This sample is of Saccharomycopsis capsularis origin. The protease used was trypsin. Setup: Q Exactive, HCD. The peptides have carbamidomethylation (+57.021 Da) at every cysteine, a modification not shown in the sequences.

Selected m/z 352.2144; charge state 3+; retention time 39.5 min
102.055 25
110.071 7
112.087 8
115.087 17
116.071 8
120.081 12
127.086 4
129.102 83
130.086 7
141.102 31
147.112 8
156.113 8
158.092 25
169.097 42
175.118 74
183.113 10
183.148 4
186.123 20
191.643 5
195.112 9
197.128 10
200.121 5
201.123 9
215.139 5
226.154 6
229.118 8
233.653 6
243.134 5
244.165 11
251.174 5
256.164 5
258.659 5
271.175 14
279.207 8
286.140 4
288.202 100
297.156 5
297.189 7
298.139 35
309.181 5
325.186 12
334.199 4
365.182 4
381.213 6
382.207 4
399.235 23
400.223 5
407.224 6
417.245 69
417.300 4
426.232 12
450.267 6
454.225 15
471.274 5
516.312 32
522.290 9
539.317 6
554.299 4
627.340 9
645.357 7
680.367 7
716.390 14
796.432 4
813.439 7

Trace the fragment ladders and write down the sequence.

The precursor's neutral mass is 1053.621 Da, given m/z 352.2144 and charge 3+.

y fragments, read from the C-terminus, starting with one water and one proton (19.018):
y1 175.118: +156.100 = R
y2 288.202: +113.084 = L/I
y3 417.245: +129.043 = E
y4 516.312: +99.067 = V
y5 645.357: +129.045 = E
y6 716.390: +71.033 = A
y7 813.439: +97.049 = P
Remainder from the last y ion to MH+: 241.19 = a mass that would fit K + L/I

From these steps alone: [241.19]PAEVELR. I and L are not distinguished.

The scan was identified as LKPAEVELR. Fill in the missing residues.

Gap 241.19 -> LK (241.179)
Peptide mass: 1053.618 Da (calculated).

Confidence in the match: secure, 99%
Interpreted peaks: 102.06 -> imm(E) | 112.09 -> imm(R-NH3) | 141.10 -> int. PA-CO | 158.09 -> y1-NH3 | 169.10 -> int. PA | 175.12 -> y1 | 197.13 -> b4-NH3++ | 200.12 -> y3-H2O++ | 201.12 -> int. EV-CO | 215.14 -> int. EL-CO | 226.15 -> int. KP | 229.12 -> int. EV | 243.13 -> int. EL | 258.66 -> y4++ | 271.18 -> y2-NH3 | 288.20 -> y2 | 297.19 -> int. KPA | 298.14 -> int. PAE | 399.24 -> y3-H2O | 400.22 -> y3-NH3 | 407.22 -> y7++ | 417.25 -> y3 | 426.23 -> int. KPAE | 471.27 -> y8++ | 516.31 -> y4 | 522.29 -> b5-NH3 | 539.32 -> b5 | 627.34 -> y5-H2O | 645.36 -> y5 | 716.39 -> y6 | 813.44 -> y7